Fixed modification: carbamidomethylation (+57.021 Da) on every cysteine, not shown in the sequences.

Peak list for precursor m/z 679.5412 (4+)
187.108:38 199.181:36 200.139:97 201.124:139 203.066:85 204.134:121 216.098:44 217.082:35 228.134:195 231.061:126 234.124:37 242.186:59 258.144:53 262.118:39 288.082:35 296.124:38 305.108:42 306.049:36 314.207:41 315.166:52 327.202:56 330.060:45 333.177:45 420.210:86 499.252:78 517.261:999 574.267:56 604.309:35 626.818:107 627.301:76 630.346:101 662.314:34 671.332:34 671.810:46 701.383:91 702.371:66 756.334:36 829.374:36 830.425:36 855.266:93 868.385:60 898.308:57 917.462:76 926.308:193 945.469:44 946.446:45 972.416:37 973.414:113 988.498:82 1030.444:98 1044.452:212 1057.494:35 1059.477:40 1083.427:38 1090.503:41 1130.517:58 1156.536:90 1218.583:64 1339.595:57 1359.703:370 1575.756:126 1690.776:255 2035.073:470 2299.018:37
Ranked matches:
  DDGQSDSQAVDGDGKTEASEALPSEGK with a sodium ion in place of a proton (+21.982 Da); the site is not settled | 90%
Peak assignments: 204.134 y2 +GK, 333.177 y3 +E, 420.210 y4 +S, 517.261 y5 +P, 630.346 y6 +L, 701.383 y7 +A, 830.425 y8 +E, 917.462 y9 +S, 988.498 y10 +A, 1218.583 y12 +TE, 1575.756 y16, 1690.776 y17 +D, 231.061 b2 +DD, 288.082 b3 +G, 855.266 b8, 926.308 b9 +A, 187.108 y2-NH3, 315.166 y3-H2O, 499.252 y5-H2O, 203.066 a2, 898.308 a9, 216.098 QS internal, 217.082 SE internal

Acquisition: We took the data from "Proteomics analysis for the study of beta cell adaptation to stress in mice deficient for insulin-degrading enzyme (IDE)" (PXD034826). The biological material was derived from Mus musculus. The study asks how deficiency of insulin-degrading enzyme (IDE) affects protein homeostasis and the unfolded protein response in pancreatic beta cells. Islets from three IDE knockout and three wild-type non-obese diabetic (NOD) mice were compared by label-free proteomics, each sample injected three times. Digestion protease: trypsin. Analysis was carried out on timsTOF. These are deconvoluted peaks, so an ion of higher charge, the precursor included, can appear at its 1+ m/z.